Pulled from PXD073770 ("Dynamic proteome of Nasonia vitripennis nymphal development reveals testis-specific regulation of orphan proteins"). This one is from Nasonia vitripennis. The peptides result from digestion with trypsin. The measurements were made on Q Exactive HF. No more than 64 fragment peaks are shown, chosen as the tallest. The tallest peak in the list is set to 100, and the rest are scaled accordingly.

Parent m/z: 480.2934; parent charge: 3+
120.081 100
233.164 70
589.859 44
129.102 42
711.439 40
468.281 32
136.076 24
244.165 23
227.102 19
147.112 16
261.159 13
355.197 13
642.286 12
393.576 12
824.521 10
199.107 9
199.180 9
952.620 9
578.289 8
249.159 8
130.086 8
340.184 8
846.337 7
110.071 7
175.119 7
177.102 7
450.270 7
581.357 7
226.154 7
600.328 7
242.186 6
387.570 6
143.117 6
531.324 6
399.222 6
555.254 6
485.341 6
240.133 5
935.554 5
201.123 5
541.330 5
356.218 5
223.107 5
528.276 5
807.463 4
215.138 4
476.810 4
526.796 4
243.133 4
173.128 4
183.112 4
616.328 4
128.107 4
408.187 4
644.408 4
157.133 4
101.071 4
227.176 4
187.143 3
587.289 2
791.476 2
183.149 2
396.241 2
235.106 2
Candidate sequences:
1. LFPEKLPELKPK (prob. 99%)
Modified residues: none | Calculated mass: 1437.8595 Da | Precursor mass error: -0.8 ppm | Bond coverage: 8 of 11
Identified fragments: y1 = 147.11, y2 = 244.17, y4 = 485.34, y6 = 711.44, y6(2+) = 356.22, y7 = 824.52, y8 = 952.62, y8(2+) = 476.81, y9(2+) = 541.33, y10(2+) = 589.86, y10(3+) = 393.58, b2 = 261.16, y1-H2O = 129.10, y1-NH3 = 130.09, y2-H2O = 226.15, b7-H2O = 807.46, a2 = 233.16, internal-PE-CO = 199.11, internal-EL-CO = 215.14, internal-PE = 227.10, internal-KL = 242.19, internal-EL = 243.13, internal-LPE = 340.18, internal-PEK = 355.20, internal-PEKL = 468.28, imm. F = 120.08